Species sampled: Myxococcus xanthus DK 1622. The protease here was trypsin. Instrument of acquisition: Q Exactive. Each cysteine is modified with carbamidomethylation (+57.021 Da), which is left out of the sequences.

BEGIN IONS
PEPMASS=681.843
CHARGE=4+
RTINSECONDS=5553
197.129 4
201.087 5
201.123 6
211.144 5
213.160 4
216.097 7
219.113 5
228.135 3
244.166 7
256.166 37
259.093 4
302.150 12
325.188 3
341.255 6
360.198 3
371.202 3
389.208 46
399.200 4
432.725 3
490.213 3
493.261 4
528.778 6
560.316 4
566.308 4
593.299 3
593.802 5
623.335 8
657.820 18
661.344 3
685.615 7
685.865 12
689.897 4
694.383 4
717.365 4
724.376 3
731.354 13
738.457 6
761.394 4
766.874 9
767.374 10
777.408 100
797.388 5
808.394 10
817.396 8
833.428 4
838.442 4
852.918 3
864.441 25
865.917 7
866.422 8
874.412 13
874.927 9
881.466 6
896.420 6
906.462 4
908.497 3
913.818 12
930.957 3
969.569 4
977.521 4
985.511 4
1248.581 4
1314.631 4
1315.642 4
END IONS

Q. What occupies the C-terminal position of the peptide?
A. The residue is arginine (R).

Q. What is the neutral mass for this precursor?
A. 2723.343 Da; that is (m/z − 1.00728) times 4.

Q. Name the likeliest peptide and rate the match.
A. LKHESVGSFAEEFATNLSPGGMFIR
Confidence: 0.99

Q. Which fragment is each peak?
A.
777.41,y7
389.21,y7^2
864.44,y8
657.82,b12^2
874.41,b16^2
731.35,b13^2
808.39,b15-H2O^2
767.37,b14^2 13C
766.87,b14^2
817.40,b15^2
623.34,y5
216.10,int. TN
201.12,int. LS
528.78,b10^2
201.09,int. AE
219.11,int. FA
593.80,b11^2 13C
977.52,y9
838.44,b8
566.31,y4
694.38,b6
985.51,b9
1315.64,b12 13C
1314.63,b12
493.26,b9^2
259.09,int. EE
228.14,int. NL
490.21,int. PGGMF
432.73,y8^2
593.30,b11^2
930.96,b17^2